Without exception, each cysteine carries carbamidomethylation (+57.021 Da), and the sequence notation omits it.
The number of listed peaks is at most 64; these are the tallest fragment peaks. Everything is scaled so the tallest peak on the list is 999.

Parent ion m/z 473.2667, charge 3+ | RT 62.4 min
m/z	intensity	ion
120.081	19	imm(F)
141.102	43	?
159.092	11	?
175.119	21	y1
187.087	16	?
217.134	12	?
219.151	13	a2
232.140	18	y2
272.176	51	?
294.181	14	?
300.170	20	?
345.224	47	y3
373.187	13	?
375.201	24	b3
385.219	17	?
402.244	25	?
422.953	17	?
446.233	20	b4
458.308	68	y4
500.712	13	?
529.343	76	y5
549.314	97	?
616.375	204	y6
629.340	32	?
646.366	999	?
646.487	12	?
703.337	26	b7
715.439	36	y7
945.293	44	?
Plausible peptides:
1. FVQAGAEVSALLGR (firm, 99%)
Molecular formula: C63H104N18O19
Calculated monoisotopic mass: 1416.7725 Da
Intensity explained: 28%
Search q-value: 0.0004
Measured neutral mass: 1416.778 Da

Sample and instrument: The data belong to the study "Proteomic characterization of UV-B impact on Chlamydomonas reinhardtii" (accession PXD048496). Biological source: Chlamydomonas reinhardtii. Cells disrupted with glass beads; membrane-enriched pellet solubilized in SDS/Laemmli, stacked in NuPAGE gel, in-gel trypsin digestion; nanoLC-MS/MS on a C18 column with 120-min gradient, Q Exactive HF, label-free. The sample: material: cells, membrane-enriched pellet; treatment: UV-B; time: 16 h; medium: High Salt Medium. The enzyme used for digestion was trypsin. The instrument in this experiment was Q Exactive HF.